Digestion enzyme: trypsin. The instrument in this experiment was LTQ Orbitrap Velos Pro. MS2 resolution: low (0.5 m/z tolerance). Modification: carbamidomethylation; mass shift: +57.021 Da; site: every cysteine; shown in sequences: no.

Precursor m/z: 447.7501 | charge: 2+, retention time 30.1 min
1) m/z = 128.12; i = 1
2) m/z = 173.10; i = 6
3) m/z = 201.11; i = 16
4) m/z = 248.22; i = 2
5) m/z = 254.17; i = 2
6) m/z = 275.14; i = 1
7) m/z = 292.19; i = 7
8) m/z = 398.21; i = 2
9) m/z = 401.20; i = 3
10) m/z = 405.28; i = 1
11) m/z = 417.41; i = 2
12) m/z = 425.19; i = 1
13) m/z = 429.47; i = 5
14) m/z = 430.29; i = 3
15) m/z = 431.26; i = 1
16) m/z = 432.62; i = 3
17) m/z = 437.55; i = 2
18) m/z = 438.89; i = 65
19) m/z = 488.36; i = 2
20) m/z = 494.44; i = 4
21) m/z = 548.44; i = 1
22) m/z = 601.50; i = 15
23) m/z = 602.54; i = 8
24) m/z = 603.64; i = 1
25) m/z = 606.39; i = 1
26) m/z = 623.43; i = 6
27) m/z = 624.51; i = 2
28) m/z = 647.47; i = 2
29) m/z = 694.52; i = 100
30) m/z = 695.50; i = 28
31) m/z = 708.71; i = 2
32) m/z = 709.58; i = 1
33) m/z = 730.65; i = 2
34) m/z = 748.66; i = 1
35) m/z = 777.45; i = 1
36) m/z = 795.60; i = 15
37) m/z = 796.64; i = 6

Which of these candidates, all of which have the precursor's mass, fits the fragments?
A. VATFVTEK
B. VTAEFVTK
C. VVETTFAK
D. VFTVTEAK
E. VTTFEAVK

It's B: VTAEFVTK. Count of matched b and y ions: 4 for A, 11 for B, 4 for C, 4 for D and 5 for E.

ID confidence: confident, 99%
Ion assignments: a2+ = 173.10, b2+ = 201.11, y2+ = 248.22, b3-H2O+ = 254.17, b4+ = 401.20, precursor-H2O++ = 438.89, y4+ = 494.44, y5+ = 623.43, y5+ isotope = 624.51, b6+ = 647.47, y6+ = 694.52, y6+ isotope = 695.50, y7+ = 795.60, y7+ isotope = 796.64